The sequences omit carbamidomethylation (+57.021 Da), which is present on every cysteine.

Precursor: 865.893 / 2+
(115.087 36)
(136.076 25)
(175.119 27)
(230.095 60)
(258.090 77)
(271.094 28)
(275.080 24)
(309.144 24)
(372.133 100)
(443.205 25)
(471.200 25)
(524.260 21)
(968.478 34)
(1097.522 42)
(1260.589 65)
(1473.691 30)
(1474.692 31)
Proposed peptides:
1) PCNVYETLTEYWR | 0.99
Mods: only the fixed ones; Molecular formula: C78H111N19O24S; Calculated monoisotopic mass: 1729.7770 Da; Intensity explained: 87%; Backbone bonds with an ion: 7 of 12; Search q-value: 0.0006; Protein match: Uromodulin (Umod, P27590); Location: 176-188; Protein's organism: Rattus norvegicus; Precursor neutral mass: 1729.771 Da; Termini: one end was not made by the enzyme
Explained peaks:
136.076  imm(Y)
175.119  y1
230.095  a2
258.090  b2
275.080  int. CN
372.133  b3
443.205  a4
471.200  b4
524.260  y3
968.478  y7
1097.522  y8
1260.589  y9
1473.691  y11
1474.692  y11 isotope

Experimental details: The sample derives from Rattus norvegicus. The sample: method: nanoLC-MS/MS, data-dependent acquisition, label-free. The sample was digested using trypsin.